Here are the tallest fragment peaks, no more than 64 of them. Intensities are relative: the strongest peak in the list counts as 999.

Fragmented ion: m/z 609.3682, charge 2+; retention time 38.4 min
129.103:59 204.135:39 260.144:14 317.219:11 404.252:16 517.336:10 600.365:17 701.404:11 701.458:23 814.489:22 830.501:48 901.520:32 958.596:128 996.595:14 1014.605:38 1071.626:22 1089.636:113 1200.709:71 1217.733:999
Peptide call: KMKEALLSIGK
Confidence: near certain
Modifications: none | Elemental formula: C54H100N14O15S | Monoisotopic mass: 1216.7213 Da | Share of listed intensity explained: 96% | Backbone bonds with an ion: 9 of 10 | From protein: Protein FAM136A (FAM136A, Q96C01) | Observed mass: 1216.722 Da
Fragment assignments: y(1)-H2O at 129.103; y(2) at 204.135; b(2) at 260.144; y(3) at 317.219; y(4) at 404.252; y(5) at 517.336; precursor-H2O++ at 600.365; b(6) at 701.404; y(7) at 701.458; b(7) at 814.489; y(8) at 830.501; b(8) at 901.520; y(9) at 958.596; b(9)-H2O at 996.595; b(9) at 1014.605; b(10) at 1071.626; y(10) at 1089.636; precursor at 1217.733

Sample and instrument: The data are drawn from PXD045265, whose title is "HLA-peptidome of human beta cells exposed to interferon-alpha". Sample origin: Homo sapiens. Sample details: strain: ECN90 beta-cell line; material: pancreatic beta cells; treatment: interferon-alpha; fraction: even HPLC fractions pool. Note that the peptides were measured with no protease digestion. The instrument was Q Exactive HF.